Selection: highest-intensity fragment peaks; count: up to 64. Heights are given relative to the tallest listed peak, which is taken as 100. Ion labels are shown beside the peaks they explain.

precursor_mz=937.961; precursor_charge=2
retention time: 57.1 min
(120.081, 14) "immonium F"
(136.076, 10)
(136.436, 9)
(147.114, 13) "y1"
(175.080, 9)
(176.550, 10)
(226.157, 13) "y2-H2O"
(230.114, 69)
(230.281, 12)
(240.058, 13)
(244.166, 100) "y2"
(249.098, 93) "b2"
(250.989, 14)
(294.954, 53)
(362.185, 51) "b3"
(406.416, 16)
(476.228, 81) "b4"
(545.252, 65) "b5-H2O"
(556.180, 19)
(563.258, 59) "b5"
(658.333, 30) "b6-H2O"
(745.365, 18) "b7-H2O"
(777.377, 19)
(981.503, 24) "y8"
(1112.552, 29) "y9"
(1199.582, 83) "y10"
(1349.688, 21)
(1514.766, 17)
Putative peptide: [Gln->pyro-Glu]-QHLNSISMQSDFFLPK
Assignment confidence: almost certain, 99%
Chemical formula: C85H127N21O25S | Share of listed intensity explained: 70% | Cleavages seen: 9 of 15 | From protein: Protein cramped-like (CRAMP1, Q96RY5) | Location: 859-874 | Organism: Homo sapiens | Residues the ladder does not order: Q1-H2, Q9-L14

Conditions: Origin (species): Homo sapiens. For digestion, trypsin was used. Fragmentation type: HCD.